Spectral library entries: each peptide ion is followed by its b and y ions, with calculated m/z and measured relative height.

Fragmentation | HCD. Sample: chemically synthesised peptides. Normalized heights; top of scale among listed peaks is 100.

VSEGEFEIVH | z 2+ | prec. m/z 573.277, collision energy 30
156.077|69 <y1>
187.108|71 <b2>
255.145|54 <y2>
322.674|7 <y5 2+>
368.229|35 <y3>
497.272|25 <y4>
644.340|51 <y5>
773.383|31 <y6>
830.404|100 <y7>
959.447|65 <y8>
1046.479|81 <y9>

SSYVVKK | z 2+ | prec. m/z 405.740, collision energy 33
147.113|53 <y1>
175.071|46 <b2>
237.176|2 <y4 2+>
275.208|98 <y2>
318.708|21 <y5 2+>
332.687|1 <b6 2+>
338.135|20 <b3>
362.224|18 <y6 2+>
374.276|85 <y3>
437.203|7 <b4>
473.345|100 <y4>
636.408|80 <y5>
723.440|29 <y6>

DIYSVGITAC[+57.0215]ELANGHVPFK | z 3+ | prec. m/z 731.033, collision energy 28
147.113|18 <y1>
229.118|48 <b2>
294.181|3 <y2>
391.234|57 <y3>
392.182|13 <b3>
479.214|9 <b4>
490.302|7 <y4>
636.314|6 <y11 2+>
671.832|7 <y12 2+>
684.383|8 <y6>
722.356|42 <y13 2+>
778.898|18 <y14 2+>
798.426|11 <y7>
807.409|100 <y15 2+>
856.943|22 <y16 2+>
869.463|12 <y8>
900.459|49 <y17 2+>
981.991|54 <y18 2+>
1271.620|5 <y11>

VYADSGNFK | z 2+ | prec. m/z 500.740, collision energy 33
147.113|23 <y1>
263.139|24 <b2>
294.181|15 <y2>
334.176|2 <b3>
408.224|8 <y3>
465.246|11 <y4>
552.278|49 <y5>
667.305|32 <y6>
738.342|100 <y7>
901.405|36 <y8>

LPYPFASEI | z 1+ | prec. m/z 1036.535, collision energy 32
211.144|41 <b2>
348.177|4 <y3>
374.207|22 <b3>
419.214|6 <y4>
471.260|16 <b4>
566.282|7 <y5>
618.329|7 <b5>
663.335|100 <y6>
689.366|9 <b6>
826.398|11 <y7>
905.440|6 <b8>
923.451|13 <y8>

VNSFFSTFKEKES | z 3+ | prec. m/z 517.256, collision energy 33
106.050|19 <y1>
214.119|74 <b2>
301.151|11 <b3>
363.187|30 <y3>
384.200|6 <y6 2+>
434.724|17 <y7 2+>
478.240|40 <y8 2+>
492.230|21 <y4>
551.774|100 <y9 2+>
594.290|4 <b10 2+>
620.325|36 <y5>
625.309|36 <y10 2+>
668.825|55 <y11 2+>
682.320|3 <b6>
725.846|41 <y12 2+>
767.393|30 <y6>
868.441|49 <y7>
955.473|74 <y8>
1102.542|55 <y9>
1249.610|8 <y10>

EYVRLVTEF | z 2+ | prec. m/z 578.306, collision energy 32
166.086|100 <y1>
396.177|6 <y3>
548.283|12 <b4>
661.367|14 <b5>
760.435|34 <b6>
764.430|17 <y6>
861.483|32 <b7>
863.499|23 <y7>
990.525|49 <b8>

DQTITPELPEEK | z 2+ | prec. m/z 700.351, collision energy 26
147.113|20 <y1>
244.093|52 <b2>
276.155|6 <y2>
345.140|38 <b3>
458.225|8 <b4>
471.743|4 <y8 2+>
502.251|47 <y4>
559.272|16 <b5>
615.335|11 <y5>
642.838|4 <y11 2+>
841.430|94 <y7>
942.478|100 <y8>
1055.562|25 <y9>
1156.610|28 <y10>

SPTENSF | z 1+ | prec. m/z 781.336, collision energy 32
185.092|79 <b2>
253.118|30 <y2>
286.140|56 <b3>
367.161|16 <y3>
415.182|100 <b4>
529.225|75 <b5>
616.257|40 <b6>
694.304|36 <y6>